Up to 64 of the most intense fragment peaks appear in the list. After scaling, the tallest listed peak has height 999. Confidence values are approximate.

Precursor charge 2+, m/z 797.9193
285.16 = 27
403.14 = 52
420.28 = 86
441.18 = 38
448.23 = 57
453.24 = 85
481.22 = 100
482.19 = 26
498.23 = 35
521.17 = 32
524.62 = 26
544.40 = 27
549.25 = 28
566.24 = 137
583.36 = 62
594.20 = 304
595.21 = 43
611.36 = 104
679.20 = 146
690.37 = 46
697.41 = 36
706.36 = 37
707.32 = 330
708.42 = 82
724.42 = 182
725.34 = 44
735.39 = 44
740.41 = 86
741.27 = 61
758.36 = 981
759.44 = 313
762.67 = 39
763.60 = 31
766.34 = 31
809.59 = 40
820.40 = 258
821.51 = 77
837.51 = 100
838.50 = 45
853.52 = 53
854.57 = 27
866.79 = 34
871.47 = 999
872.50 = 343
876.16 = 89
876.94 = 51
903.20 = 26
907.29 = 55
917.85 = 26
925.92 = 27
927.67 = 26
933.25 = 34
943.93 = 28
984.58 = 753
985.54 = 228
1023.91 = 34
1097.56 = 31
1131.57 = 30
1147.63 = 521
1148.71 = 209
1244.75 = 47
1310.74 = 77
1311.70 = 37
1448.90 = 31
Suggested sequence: LGNYYILPYFGFK
Match confidence: almost certain
Lower-ranked matches: none
Elemental formula: C82H111N15O18 | Monoisotopic mass: 1593.8232 Da | Error: +0.6 ppm | Intensity explained: 83% | Backbone bonds with an ion: 8 of 12 | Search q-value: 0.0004 | Source protein: Uncharacterized protein (mhp366, Q600T8) | Location: 214-226 | Species: Mesomycoplasma hyopneumoniae | Observed mass: 1593.824 Da | Order taken from the database: L1-N3, P8-Y9, G11-F12
Fragment matches: 498.23: y4; 758.36: y6; 871.47: y7; 984.58: y8; 1147.63: y9; 1310.74: y10; 285.16: b3; 448.23: b4; 611.36: b5; 724.42: b6; 837.51: b7; 1097.56: b9; 1244.75: b10; 1448.90: b12; 481.22: y4-17; 740.41: y6-18; 853.52: y7-18; 594.20: b5-17; 706.36: b6-18; 707.32: b6-17; 820.40: b7-17; 420.28: a4; 583.36: a5; 482.19: y4-17 iso1; 595.21: b5-17 iso1; 708.42: b6-17 iso1; 725.34: b6 iso1; 759.44: y6 iso1; 821.51: b7-17 iso1; 838.50: b7 iso1; 872.50: y7 iso1; 985.54: y8 iso1; 1148.71: y9 iso1; 1311.70: y10 iso1

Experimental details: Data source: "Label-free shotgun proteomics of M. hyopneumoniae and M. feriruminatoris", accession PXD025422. Species listed for the study: Mesomycoplasma hyopneumoniae 232 and Mycoplasma feriruminatoris. Digestion protease: trypsin. Instrument: LTQ Orbitrap Velos, CID. The fragment scans are low resolution (about ±0.5 m/z).